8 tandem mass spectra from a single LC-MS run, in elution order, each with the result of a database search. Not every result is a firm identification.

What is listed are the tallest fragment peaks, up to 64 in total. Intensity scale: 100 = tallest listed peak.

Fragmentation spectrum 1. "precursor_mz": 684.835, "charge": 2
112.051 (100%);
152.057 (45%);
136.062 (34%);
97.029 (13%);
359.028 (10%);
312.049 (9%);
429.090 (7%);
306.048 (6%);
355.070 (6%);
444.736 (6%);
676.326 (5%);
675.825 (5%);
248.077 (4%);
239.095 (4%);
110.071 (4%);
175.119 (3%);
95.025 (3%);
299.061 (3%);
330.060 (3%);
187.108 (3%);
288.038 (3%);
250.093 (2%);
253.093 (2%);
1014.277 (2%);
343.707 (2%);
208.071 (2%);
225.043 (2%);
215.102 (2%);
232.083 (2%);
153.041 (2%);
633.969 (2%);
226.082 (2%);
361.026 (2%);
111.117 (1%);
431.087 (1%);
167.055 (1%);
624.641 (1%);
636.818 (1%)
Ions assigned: 444.736 = y8++, 676.326 = precursor-NH3++, 675.825 = precursor-H2O++, 110.071 = H immonium, 175.119 = y1+, 253.093 = b2+, 343.707 = y6++
Hits:
  (+27.99)-HSLDSDRQVAGR | speculative

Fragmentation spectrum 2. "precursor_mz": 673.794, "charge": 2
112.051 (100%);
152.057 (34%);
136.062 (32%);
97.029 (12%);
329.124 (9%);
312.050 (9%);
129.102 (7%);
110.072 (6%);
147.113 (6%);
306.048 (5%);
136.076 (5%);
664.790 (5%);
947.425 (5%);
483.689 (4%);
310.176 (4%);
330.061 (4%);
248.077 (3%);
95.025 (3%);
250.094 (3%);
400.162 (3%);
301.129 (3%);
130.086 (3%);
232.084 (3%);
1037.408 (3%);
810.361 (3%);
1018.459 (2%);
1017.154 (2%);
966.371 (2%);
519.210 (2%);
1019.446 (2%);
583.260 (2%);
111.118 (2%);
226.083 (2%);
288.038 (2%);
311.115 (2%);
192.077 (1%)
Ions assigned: 329.124 = b2+, 129.102 = y1-H2O+, 110.072 = H immonium, 147.113 = y1+, 136.076 = Y immonium, 664.790 = precursor-H2O++, 947.425 = y8+, 483.689 = b8++, 310.176 = y2+, 400.162 = b3+, 301.129 = a2+, 130.086 = y1-NH3+, 1037.408 = b9+, 810.361 = y7+, 1018.459 = y9+, 966.371 = b8+, 519.210 = b9++, 311.115 = b2-H2O+
Hits:
  (+27.99)-YHAHDEANAYK | fair

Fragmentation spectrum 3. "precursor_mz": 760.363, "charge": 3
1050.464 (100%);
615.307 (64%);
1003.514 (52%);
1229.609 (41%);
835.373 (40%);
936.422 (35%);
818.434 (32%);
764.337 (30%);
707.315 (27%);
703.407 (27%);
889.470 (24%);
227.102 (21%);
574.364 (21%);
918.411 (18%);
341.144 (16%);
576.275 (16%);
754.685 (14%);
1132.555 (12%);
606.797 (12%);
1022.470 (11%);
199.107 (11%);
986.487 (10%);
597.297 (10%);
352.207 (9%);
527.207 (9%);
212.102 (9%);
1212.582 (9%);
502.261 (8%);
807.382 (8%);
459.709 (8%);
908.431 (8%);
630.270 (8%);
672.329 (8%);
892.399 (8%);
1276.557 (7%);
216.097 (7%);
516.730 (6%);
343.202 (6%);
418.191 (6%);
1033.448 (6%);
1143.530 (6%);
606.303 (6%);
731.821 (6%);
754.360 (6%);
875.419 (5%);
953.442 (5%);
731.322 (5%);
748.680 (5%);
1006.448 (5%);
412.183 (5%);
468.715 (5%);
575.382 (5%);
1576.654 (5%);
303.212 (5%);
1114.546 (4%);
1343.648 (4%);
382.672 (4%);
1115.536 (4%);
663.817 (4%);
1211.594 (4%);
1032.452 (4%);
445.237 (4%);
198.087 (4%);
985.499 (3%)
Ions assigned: 1050.464 = b9+, 615.307 = y11++, 1003.514 = y9+, 1229.609 = y11+, 835.373 = b7+, 936.422 = b8+, 818.434 = y7+, 764.337 = b6+, 707.315 = b5+, 703.407 = y6+, 889.470 = y8+, 227.102 = int PE, 574.364 = y5+, 918.411 = b8-H2O+, 341.144 = int NPE, 576.275 = b4+, 754.685 = precursor-NH3+++, 1132.555 = y10+, 606.797 = y11-NH3++, 1022.470 = a9+, 199.107 = int PE-CO, 986.487 = y9-NH3+, 352.207 = y6++, 527.207 = int PENAD, 212.102 = int NP, 1212.582 = y11-NH3+, 502.261 = y9++, 807.382 = a7+, 459.709 = b8-H2O++, 908.431 = a8+, 630.270 = b11-NH3++, 672.329 = y12++, 1276.557 = b11+, 216.097 = int TN, 516.730 = b9-H2O++, 343.202 = y6-H2O++, 418.191 = b7++, 606.303 = y11-H2O++, 731.821 = b13++ 13C, 754.360 = precursor-H2O+++, 731.322 = b13++, 412.183 = int PENA, 468.715 = b8++, 1576.654 = b14+, 303.212 = y2+, 1114.546 = y10-H2O+, 1343.648 = y12+, 382.672 = b6++, 1115.536 = y10-NH3+, 663.817 = y12-NH3++, 1211.594 = y11-H2O+, 1032.452 = b9-H2O+, 445.237 = y8++, 198.087 = int TN-H2O, 985.499 = y9-H2O+
Hits:
  (+27.99)-YREVMGATNPENADEGTIRK | good
Calculated mass: 2278.0648 Da; Bond coverage: 13 of 19; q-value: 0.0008

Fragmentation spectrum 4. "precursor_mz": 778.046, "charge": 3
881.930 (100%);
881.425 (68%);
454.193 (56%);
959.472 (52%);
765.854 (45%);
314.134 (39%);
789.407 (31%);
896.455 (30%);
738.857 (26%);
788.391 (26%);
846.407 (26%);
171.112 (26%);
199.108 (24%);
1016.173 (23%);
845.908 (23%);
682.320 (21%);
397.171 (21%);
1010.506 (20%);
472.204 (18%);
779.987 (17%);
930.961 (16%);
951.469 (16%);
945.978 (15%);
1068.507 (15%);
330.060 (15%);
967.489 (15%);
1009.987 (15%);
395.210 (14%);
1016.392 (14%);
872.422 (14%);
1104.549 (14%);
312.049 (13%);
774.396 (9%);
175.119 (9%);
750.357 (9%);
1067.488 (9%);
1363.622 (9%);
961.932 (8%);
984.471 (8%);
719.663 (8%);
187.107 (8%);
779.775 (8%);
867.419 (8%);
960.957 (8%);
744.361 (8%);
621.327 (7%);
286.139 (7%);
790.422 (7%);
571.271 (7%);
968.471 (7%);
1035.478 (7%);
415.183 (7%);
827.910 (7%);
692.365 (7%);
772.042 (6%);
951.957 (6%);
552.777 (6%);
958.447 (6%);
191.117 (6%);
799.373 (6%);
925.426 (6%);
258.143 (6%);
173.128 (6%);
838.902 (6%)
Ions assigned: 881.930 = y16++ 13C, 881.425 = y16++, 454.193 = b5-H2O+, 959.472 = y18++, 314.134 = b3+, 896.455 = y7+, 738.857 = y13++, 788.391 = y14++, 846.407 = y15++ 13C, 171.112 = a2+, 199.108 = b2+, 845.908 = y15++, 682.320 = y12++, 397.171 = b4-H2O+, 472.204 = b5+, 930.961 = y17++, 951.469 = b10-H2O+, 967.489 = y8+, 1009.987 = y19++, 872.422 = y16-H2O++, 1104.549 = y9+, 1363.622 = y12+, 286.139 = a3+, 571.271 = b6+, 415.183 = b4+, 772.042 = precursor-H2O+++, 552.777 = y9++, 258.143 = y2-H2O+
Hits:
  (+27.99)-GIDTGVADVIGSDHAPHTREEK | good
Calculated mass: 2331.1091 Da; Bond coverage: 12 of 21; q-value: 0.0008

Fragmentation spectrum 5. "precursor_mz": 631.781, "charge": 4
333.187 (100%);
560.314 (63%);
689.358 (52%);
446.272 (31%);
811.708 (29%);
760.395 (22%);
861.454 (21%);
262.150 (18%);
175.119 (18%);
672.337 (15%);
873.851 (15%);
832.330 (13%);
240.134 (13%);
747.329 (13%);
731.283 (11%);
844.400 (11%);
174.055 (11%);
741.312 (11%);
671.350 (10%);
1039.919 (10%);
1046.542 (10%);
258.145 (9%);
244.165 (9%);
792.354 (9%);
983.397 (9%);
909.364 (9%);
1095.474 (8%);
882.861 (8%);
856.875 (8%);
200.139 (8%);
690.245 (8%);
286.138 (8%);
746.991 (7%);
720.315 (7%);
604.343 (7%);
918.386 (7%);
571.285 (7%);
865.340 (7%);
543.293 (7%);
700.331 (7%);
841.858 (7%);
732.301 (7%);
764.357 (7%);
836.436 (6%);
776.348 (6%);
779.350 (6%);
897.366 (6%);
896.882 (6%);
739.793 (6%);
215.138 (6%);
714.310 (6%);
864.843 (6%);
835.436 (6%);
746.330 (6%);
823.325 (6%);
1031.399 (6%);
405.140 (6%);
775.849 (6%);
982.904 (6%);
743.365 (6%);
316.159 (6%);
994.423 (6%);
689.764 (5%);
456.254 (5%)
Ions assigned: 333.187 = y3+, 560.314 = y5+, 689.358 = y6+, 446.272 = y4+, 760.395 = y7+, 262.150 = y2+, 175.119 = y1+, 672.337 = y6-NH3+, 873.851 = b15-H2O++, 832.330 = b14++, 747.329 = y19+++ 13C, 671.350 = y6-H2O+, 1039.919 = b18++, 258.145 = a3+, 983.397 = b17++ 13C, 909.364 = b16-H2O++, 882.861 = b15++, 286.138 = b3+, 746.991 = y19+++, 918.386 = b16++, 543.293 = y5-NH3+, 776.348 = y14++ 13C, 739.793 = b12++, 823.325 = b14-H2O++, 1031.399 = b18-NH3++, 405.140 = int W(+31.99)DA, 775.849 = y14++, 982.904 = b17++, 743.365 = y7-NH3+, 316.159 = y3-NH3+
Hits:
  DGLW(+31.99)DAFHGYHM(+15.99)GQTAENIASR | fair

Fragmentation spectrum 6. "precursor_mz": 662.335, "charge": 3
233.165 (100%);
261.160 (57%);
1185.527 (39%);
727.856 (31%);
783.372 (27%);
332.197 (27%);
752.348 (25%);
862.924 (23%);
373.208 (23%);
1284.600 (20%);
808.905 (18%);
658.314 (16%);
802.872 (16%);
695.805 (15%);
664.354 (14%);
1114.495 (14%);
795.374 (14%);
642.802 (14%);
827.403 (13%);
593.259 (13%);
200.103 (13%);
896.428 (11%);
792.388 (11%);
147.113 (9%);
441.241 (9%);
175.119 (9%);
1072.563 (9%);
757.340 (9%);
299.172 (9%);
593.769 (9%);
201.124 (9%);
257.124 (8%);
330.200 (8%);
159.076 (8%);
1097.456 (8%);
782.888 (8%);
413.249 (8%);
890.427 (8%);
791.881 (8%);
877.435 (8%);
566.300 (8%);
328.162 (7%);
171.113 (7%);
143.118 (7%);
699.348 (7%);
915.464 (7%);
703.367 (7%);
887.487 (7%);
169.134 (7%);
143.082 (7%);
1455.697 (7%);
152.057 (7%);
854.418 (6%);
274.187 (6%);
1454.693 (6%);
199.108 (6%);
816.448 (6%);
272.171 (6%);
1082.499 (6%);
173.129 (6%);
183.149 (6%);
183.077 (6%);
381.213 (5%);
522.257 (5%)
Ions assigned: 233.165 = a2+, 261.160 = b2+, 1185.527 = y10+, 727.856 = y13++, 783.372 = y14-NH3++, 332.197 = b3+, 862.924 = y16++, 373.208 = y3+, 1284.600 = y11+, 658.314 = y6+, 1114.495 = y9+, 795.374 = y7+, 642.802 = y11++, 827.403 = y15++, 200.103 = int AQ, 896.428 = y8+, 792.388 = y14++ 13C, 147.113 = y1+, 299.172 = int QGL, 257.124 = int AQG, 1097.456 = y9-NH3+, 782.888 = y14-H2O++, 791.881 = y14++, 328.162 = int AAQG, 171.113 = int GL, 143.118 = int GL-CO, 699.348 = y12++, 143.082 = int AA, 1455.697 = y13+ 13C, 854.418 = y16-NH3++, 1454.693 = y13+
Hits:
  FLAAQGLVAW(+31.99)THGNNPEK | good
Calculated mass: 1983.9803 Da; Bond coverage: 13 of 17; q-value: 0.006

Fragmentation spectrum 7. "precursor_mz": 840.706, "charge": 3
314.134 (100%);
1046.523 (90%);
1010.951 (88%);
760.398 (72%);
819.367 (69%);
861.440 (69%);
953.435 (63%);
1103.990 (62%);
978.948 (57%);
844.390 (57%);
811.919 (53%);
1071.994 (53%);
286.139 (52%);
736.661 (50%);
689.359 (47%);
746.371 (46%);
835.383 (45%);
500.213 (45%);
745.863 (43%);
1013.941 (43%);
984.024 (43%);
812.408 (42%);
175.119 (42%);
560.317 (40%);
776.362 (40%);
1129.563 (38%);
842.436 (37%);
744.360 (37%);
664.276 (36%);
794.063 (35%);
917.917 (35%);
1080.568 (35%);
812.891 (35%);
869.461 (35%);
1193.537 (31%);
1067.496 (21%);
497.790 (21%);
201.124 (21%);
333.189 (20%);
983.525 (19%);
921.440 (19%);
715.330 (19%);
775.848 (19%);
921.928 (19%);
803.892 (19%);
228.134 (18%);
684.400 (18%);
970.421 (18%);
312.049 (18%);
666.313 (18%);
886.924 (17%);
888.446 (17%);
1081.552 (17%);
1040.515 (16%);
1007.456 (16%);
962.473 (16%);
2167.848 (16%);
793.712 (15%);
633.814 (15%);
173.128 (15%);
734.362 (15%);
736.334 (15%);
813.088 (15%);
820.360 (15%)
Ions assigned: 314.134 = b3+, 1046.523 = y10+, 1010.951 = y18++, 760.398 = y7+, 819.367 = precursor-CH4SO+++, 861.440 = y8+, 953.435 = y17++, 1103.990 = y19++, 978.948 = y18-CH4SO++, 844.390 = y15++, 1071.994 = y19-CH4SO++, 286.139 = a3+, 689.359 = y6+, 835.383 = y15-H2O++, 500.213 = b4+, 175.119 = y1+, 560.317 = y5+, 1129.563 = y11-CH4SO+, 664.276 = b11++, 917.917 = y16++, 333.189 = y3+, 921.440 = y17-CH4SO++, 775.848 = y14++, 228.134 = int NI, 736.334 = y19+++
Hits:
  (+27.99)-DGLWDAFHGYHM(+15.99)GQTAENIASR | fair

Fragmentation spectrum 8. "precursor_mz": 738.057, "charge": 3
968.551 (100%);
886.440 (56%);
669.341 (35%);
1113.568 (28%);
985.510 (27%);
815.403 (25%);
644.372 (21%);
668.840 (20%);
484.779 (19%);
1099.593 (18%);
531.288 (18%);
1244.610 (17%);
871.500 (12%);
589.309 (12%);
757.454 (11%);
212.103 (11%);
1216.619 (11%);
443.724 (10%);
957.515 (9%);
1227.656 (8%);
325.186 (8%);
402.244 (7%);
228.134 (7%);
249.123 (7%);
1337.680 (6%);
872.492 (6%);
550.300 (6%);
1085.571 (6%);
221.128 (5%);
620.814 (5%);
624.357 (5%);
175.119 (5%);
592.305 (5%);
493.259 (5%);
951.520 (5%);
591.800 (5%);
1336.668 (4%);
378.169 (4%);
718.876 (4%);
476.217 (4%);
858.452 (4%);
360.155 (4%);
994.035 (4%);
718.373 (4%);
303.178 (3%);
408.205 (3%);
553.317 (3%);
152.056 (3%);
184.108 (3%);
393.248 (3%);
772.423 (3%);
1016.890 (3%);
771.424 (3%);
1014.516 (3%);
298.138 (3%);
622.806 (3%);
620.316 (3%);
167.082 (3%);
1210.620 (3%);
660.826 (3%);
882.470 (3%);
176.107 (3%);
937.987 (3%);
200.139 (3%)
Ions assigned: 968.551 = y8+, 886.440 = b8+, 669.341 = b6-NH3+, 1113.568 = b10+, 985.510 = b9+, 815.403 = b7+, 644.372 = y5+, 484.779 = y8++, 1099.593 = y9+, 531.288 = y4+, 1244.610 = b11+, 871.500 = y7+, 589.309 = b5+, 757.454 = y6+, 212.103 = int PN, 1216.619 = a11+, 443.724 = b8++, 957.515 = a9+, 1227.656 = y10+, 325.186 = int PNL, 402.244 = y3+, 228.134 = int VQ, 550.300 = y9++, 1085.571 = a10+, 175.119 = y1+, 493.259 = b9++, 951.520 = y8-NH3+, 858.452 = a8+, 303.178 = y2+, 408.205 = b7++, 184.108 = int PN-CO, 298.138 = int PEA, 622.806 = b11++, 1210.620 = y10-NH3+, 200.139 = int VQ-CO
Hits:
  (+27.99)-SFGRIPEAVQMPNLIEVQR | fair

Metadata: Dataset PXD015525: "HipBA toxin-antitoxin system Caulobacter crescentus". In terms of species, the sample is from Caulobacter vibrioides NA1000. The study examines three hipBA toxin-antitoxin modules in Caulobacter crescentus and their role in antibiotic persistence and phosphorylation of aminoacyl-tRNA synthetases. These runs are an initial phosphoproteome of unstressed wild-type NA1000 in exponential growth, analysed as strong cation exchange fractions enriched for phosphopeptides. The sample: strain: NA1000; material: cells; genotype: wild type; time: exponential phase; medium: PYE; extract: SCX fraction, IMAC phosphopeptide enrichment. Digestion protease: trypsin. Acquired on Q Exactive with HCD.